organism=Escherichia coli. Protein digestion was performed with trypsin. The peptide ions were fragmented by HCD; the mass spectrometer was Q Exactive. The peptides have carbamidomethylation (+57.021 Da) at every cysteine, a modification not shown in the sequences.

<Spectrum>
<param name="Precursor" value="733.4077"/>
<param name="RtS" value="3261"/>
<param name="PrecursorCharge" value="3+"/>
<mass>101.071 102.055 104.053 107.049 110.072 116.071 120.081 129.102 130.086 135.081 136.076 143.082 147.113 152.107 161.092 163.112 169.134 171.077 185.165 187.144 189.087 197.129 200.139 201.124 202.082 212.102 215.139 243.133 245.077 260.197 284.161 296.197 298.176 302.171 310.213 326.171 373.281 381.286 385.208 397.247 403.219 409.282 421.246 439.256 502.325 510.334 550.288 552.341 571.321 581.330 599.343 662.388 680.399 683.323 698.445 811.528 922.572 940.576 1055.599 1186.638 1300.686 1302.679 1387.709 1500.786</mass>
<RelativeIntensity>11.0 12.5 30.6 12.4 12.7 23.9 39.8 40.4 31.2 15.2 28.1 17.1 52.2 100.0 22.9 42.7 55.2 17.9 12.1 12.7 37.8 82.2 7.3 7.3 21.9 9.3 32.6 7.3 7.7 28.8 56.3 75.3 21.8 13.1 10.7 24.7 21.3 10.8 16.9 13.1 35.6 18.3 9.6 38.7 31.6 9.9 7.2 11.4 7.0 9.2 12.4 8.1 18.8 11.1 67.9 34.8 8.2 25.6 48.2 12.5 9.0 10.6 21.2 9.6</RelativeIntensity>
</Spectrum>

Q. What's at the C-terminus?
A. K, lysine.

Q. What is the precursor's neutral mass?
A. In daltons, 2197.201, from (m/z − 1.00728) × 3.

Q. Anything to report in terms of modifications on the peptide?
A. Yes. Mods: crotonylation on K15.

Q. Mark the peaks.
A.
internal-PV 197.129
internal-PVV 296.197
y5 698.445
b3-H2O 284.161
internal-PV-CO 169.134
y1 147.113
y8 1055.599
y1-H2O 129.102
internal-EIK[Crotonyl] 439.256
b2 189.087
b4 403.219
y6 811.528
internal-TL 215.139
y4 502.325
y1-NH3 130.086
imm. M 104.053
y2 260.197
y7 940.576
internal-K[Crotonyl]E 326.171
a2 161.092
internal-SN 202.082
internal-TPV 298.176
y3 373.281
y11 1387.709
b7-H2O 680.399
internal-PVVI 409.282
b2-H2O 171.077
b4-H2O 385.208
internal-TPVV 397.247
b3 302.171
y3²⁺ 187.144
y9 1186.638
imm. E 102.055
b6 599.343
internal-IK[Crotonyl]EL 552.341
internal-IK[Crotonyl] 310.213
internal-EIK[Crotonyl]-H2O 421.246
b6-H2O 581.330
y10 1300.686
internal-DE 245.077
internal-EI 243.133
internal-IS 201.124

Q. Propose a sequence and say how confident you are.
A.
#1 STLTPVVISNMDEIK[Crotonyl]ELIK [99%]